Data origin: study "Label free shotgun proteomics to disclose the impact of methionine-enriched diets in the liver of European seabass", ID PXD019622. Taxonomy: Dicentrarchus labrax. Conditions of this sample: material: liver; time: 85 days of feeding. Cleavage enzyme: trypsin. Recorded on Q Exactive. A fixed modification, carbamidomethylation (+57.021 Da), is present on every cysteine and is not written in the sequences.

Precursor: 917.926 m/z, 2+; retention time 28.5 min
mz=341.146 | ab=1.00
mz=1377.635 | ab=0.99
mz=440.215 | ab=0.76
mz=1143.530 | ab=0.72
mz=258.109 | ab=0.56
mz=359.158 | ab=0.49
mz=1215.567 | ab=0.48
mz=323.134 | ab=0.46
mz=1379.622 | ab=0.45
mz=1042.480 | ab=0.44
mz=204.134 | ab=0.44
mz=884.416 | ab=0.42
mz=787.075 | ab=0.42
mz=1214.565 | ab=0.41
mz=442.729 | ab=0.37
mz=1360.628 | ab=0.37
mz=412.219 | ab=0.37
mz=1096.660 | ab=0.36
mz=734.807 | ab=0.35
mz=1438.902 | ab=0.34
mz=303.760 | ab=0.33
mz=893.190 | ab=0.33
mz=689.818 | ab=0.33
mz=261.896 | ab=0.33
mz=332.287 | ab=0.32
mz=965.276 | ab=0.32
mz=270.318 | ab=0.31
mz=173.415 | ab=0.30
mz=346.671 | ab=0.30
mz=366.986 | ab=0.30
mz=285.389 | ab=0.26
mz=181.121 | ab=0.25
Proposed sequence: EGATVYATGTHAEVEDGK [strong]
Modifications: none | Calculated monoisotopic mass: 1833.8381 Da | Bond coverage: 8 of 17 | Observed mass: 1833.837 Da | Residues the ladder does not order: E1-A3, G9-T10, H11-D16, G17-K18
Labelled peaks:
mz=341.146 | ab=1.00 | ion=b4-H2O+
mz=1377.635 | ab=0.99 | ion=y13+
mz=440.215 | ab=0.76 | ion=b5-H2O+
mz=1143.530 | ab=0.72 | ion=y11+
mz=258.109 | ab=0.56 | ion=b3+
mz=359.158 | ab=0.49 | ion=b4+
mz=1215.567 | ab=0.48 | ion=y12+ isotope
mz=323.134 | ab=0.46 | ion=?
mz=1379.622 | ab=0.45 | ion=?
mz=1042.480 | ab=0.44 | ion=y10+
mz=204.134 | ab=0.44 | ion=y2+
mz=884.416 | ab=0.42 | ion=y8+
mz=787.075 | ab=0.42 | ion=?
mz=1214.565 | ab=0.41 | ion=y12+
mz=442.729 | ab=0.37 | ion=?
mz=1360.628 | ab=0.37 | ion=?
mz=412.219 | ab=0.37 | ion=?
mz=1096.660 | ab=0.36 | ion=?
mz=734.807 | ab=0.35 | ion=?
mz=1438.902 | ab=0.34 | ion=?
mz=303.760 | ab=0.33 | ion=?
mz=893.190 | ab=0.33 | ion=?
mz=689.818 | ab=0.33 | ion=?
mz=261.896 | ab=0.33 | ion=?
mz=332.287 | ab=0.32 | ion=?
mz=965.276 | ab=0.32 | ion=?
mz=270.318 | ab=0.31 | ion=?
mz=173.415 | ab=0.30 | ion=?
mz=346.671 | ab=0.30 | ion=?
mz=366.986 | ab=0.30 | ion=?
mz=285.389 | ab=0.26 | ion=?
mz=181.121 | ab=0.25 | ion=?